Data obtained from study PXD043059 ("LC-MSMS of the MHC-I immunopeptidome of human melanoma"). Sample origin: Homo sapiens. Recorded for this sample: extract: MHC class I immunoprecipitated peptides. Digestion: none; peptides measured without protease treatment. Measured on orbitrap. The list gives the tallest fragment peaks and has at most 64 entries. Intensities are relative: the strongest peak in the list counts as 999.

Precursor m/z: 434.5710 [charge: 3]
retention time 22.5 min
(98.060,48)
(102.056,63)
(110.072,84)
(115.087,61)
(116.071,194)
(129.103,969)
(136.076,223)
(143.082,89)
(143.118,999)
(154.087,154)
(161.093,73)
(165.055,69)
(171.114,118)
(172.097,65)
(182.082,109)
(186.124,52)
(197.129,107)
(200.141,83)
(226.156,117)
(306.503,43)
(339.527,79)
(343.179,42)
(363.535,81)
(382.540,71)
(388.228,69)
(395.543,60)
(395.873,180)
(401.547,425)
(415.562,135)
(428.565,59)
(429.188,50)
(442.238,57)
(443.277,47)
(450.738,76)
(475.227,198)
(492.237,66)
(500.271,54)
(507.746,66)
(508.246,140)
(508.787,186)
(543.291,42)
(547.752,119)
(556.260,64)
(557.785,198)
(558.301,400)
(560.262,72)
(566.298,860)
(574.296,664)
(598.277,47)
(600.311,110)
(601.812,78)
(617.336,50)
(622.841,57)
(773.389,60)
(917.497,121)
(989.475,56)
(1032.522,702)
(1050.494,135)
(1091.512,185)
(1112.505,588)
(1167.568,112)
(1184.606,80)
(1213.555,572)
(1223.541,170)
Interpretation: GLDRTGKGERNV
Confidence: 0.99
Alternatives: none found
Mods: none | Monoisotopic mass: 1300.6848 Da | Error: +4.9 ppm | Protein match: Heat shock 70 kDa protein 1A (HSPA1A, P0DMV8) | Location: 184-195 | Protein's organism: Homo sapiens | Measured neutral mass: 1300.691 Da
Peak labels: imm. E 102.056, a2 143.118, b2 171.114, y9(3+) 339.527, y3 388.228, y11(3+) 415.562, parent-H2O(3+) 428.565, b4 442.238, int RTGK 443.277, y9-NH3(2+) 500.271, y9(2+) 508.787, b5 543.291, y10-NH3(2+) 557.785, y10(2+) 566.298, y5 574.296, b6 600.311, y11(2+) 622.841, b11 1184.606